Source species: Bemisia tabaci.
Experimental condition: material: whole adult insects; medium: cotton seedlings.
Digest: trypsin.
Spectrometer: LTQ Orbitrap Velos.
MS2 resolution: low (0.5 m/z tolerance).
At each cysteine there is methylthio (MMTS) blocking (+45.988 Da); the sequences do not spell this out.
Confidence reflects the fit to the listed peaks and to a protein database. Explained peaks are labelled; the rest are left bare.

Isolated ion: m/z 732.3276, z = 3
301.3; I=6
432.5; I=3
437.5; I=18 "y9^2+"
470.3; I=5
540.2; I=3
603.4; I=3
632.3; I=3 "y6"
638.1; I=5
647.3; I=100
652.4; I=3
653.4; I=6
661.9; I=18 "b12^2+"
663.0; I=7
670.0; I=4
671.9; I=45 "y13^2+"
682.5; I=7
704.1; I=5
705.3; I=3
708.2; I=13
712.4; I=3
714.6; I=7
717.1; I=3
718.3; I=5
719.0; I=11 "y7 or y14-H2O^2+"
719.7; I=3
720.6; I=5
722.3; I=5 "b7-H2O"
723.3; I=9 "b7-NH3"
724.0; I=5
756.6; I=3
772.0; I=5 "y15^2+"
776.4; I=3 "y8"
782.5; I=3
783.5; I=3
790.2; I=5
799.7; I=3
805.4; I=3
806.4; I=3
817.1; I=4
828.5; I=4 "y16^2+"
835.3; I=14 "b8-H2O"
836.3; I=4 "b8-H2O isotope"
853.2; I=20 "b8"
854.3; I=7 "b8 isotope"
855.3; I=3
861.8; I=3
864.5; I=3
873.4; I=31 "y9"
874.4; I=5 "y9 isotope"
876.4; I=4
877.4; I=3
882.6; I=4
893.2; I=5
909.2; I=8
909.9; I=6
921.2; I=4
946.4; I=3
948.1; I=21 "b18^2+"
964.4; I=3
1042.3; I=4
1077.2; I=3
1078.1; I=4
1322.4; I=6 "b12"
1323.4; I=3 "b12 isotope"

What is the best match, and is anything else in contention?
{"CGFGELSLPENEPGSSIMPGK": "90%"}

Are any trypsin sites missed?
No, none.

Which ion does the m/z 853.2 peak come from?
m/z 853.2 corresponds to b8, i.e. the first 8 residues (CGFGELSL), charge 1+.